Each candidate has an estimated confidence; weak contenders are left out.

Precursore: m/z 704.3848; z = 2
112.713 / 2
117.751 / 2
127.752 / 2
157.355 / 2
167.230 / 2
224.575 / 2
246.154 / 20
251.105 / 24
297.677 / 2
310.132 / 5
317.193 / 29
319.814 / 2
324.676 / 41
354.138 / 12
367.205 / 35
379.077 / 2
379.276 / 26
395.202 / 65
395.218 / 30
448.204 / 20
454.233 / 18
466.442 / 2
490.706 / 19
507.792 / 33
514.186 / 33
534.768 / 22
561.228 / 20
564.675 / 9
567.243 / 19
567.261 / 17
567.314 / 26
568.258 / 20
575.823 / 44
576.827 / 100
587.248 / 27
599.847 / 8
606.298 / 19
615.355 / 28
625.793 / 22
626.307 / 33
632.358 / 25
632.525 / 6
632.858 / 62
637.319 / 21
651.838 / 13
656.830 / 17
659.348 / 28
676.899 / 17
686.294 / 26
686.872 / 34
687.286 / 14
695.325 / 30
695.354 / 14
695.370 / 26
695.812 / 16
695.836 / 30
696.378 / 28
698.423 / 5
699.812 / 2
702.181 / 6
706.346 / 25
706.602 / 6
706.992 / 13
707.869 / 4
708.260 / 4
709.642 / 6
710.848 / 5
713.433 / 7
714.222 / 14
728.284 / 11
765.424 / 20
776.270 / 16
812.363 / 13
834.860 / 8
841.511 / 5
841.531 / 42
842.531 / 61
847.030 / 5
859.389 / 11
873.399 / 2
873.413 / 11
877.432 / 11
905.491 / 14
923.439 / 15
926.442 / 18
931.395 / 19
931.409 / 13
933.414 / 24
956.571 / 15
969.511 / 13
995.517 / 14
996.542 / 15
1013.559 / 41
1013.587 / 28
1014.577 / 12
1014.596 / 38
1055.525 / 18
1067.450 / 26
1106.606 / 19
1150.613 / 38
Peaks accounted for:
b(4) 395.20
y(10)++ 575.82
y(7) 841.53
y(10) 1150.61
y(9) 1013.59
precursor-H2O++ 695.37
y(10)-NH3++ 567.31
y(11)++ 632.36
b(6) 567.26
y(8) 956.57
y(9)-NH3 996.54
b(7) 695.35
b(9) 905.49
y(6) 713.43
Assignment: GSLHGDKPLTINR [99%]
Precursor error: -5.7 ppm; Matched intensity: 19%; Bonds covered: 7 of 12; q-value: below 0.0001

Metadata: Organism(s): Homo sapiens. Proteomic and phosphoproteomic profiling of esophagogastric junction adenocarcinoma tumors and paired normal adjacent tissues from patients. The design supports tumor versus normal adjacent tissue comparisons and comparison of proteomic subtypes among tumors. Proteolytic enzyme: trypsin. The spectra were recorded on autoflex.